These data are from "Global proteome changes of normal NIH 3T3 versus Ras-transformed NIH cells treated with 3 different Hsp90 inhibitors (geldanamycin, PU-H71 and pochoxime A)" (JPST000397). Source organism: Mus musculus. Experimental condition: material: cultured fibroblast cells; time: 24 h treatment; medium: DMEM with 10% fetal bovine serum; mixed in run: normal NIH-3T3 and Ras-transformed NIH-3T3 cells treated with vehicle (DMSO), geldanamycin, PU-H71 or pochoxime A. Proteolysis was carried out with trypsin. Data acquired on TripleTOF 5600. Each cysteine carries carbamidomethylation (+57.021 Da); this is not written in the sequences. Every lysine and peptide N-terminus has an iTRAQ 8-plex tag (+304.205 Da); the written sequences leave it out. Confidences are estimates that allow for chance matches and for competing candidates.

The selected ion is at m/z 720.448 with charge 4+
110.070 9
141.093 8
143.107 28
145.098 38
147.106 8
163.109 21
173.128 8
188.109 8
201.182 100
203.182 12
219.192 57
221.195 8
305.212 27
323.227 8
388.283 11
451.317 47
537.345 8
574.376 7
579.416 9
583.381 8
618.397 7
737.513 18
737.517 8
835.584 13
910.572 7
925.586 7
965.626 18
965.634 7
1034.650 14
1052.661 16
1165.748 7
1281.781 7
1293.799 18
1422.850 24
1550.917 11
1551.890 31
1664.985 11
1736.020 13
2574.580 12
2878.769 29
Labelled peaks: 451.317: y1; 737.513: b1; 965.626: b3; 1052.661: b4; 1165.748: b5; 583.381: b5²⁺; 1293.799: b6; 1422.850: b7; 1551.890: b8; 1664.985: b9; 1736.020: b10; 1034.650: b4-H2O; 574.376: b5-H2O²⁺; 2878.769: precursor; 305.212: whole tag
Proposed peptides:
1) KVESLQEEIAFLKK - near certain
PTMs: only the fixed ones; Formula: C104[13C]28H224N30[15N]4O35; Source protein: Vimentin (Vim, P20152); Protein positions: 223-236; Species: Mus musculus; Neutral mass: 2877.763 Da; Order not fixed by the main ion series: V2-E3, F11-K13